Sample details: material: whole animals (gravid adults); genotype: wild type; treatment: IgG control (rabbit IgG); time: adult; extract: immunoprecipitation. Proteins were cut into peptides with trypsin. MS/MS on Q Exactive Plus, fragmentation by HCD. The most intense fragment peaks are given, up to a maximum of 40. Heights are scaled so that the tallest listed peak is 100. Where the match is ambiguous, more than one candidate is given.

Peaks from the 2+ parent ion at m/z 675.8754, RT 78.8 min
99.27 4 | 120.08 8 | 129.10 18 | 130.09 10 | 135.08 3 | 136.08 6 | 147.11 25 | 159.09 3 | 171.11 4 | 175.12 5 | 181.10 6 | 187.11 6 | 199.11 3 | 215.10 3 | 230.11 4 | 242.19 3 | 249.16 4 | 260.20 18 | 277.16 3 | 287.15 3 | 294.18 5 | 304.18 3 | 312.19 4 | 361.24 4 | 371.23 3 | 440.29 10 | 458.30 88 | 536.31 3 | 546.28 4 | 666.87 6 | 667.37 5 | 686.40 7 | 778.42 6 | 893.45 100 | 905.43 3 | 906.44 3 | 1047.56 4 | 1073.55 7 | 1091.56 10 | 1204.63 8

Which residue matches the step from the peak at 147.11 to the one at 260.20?
A difference of 113.09 is observed; it matches leucine or isoleucine (L/I), residue mass 113.08.

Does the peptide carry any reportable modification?
No, none.

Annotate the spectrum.
147.11 y(1), 260.20 y(2), 361.24 y(3), 458.30 y(4), 686.40 y(6), 1047.56 y(9), 304.18 b(2), 778.42 b(6), 893.45 b(7), 1091.56 b(9), 546.28 b(9)(2+), 1204.63 b(10), 129.10 y(1)-18, 130.09 y(1)-17, 242.19 y(2)-18, 440.29 y(4)-18, 287.15 b(2)-17, 1073.55 b(9)-18, 666.87 precursor-18(2+), 667.37 precursor-17(2+), 171.11 int. PT-28, 181.10 int. PT-18, 199.11 int. PT, 294.18 int. PTL-18, 312.19 int. PTL, 120.08 imm. F

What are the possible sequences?
FRDFVLDPTLK, near certain

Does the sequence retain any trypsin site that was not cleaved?
1 found, after R2.

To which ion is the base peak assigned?
The m/z 893.45 peak is b(7), meaning the first 7 residues (FRDFVLD), charge 1+.

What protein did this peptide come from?
ATP synthase peripheral stalk subunit OSCP, mitochondrial (WBGene00106410, A0A454XIA8, Pristionchus pacificus), residues 69 to 79.